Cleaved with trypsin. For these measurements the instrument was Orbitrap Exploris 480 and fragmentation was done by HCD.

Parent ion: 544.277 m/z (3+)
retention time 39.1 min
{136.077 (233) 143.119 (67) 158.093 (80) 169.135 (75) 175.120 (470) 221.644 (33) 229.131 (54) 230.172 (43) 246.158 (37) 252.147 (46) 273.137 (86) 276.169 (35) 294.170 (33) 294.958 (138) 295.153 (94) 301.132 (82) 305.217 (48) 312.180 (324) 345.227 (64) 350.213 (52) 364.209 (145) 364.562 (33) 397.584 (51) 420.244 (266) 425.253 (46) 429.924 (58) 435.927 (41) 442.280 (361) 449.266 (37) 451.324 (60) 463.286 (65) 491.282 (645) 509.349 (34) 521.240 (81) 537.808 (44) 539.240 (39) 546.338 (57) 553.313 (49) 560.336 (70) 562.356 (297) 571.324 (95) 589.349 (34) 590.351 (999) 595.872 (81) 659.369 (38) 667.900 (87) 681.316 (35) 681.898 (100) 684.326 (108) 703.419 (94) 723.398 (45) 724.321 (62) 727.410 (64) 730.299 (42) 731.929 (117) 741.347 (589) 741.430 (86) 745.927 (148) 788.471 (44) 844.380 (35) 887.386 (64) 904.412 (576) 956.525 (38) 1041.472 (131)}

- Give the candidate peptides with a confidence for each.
  (tmtpro)-DAVHYGGWEHR, firm, 99%

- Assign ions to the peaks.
  590.351 b3
491.282 b2
741.347 y6
904.412 y7
175.120 y1
312.180 y2
562.356 a3
420.244 b1
136.077 Y immonium
364.209 b4^2
1041.472 y8
684.326 y5
295.153 y2-NH3
273.137 internal-HY-CO
301.132 internal-HY
521.240 y8^2
158.093 y1-NH3
463.286 a2
887.386 y7-NH3
727.410 b4
724.321 y6-NH3
305.217 whole tag
294.170 y2-H2O

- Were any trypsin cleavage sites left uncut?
  The peptide contains none.

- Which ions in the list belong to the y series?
  y1, y2, y5, y6, y7 and y8.

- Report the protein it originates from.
  Neutral alpha-glucosidase AB (Ganab, Q8BHN3), residues 559 to 569.

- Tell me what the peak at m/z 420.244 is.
  Peak at m/z 420.244, assigned b1: the first residue (D), charge 1+.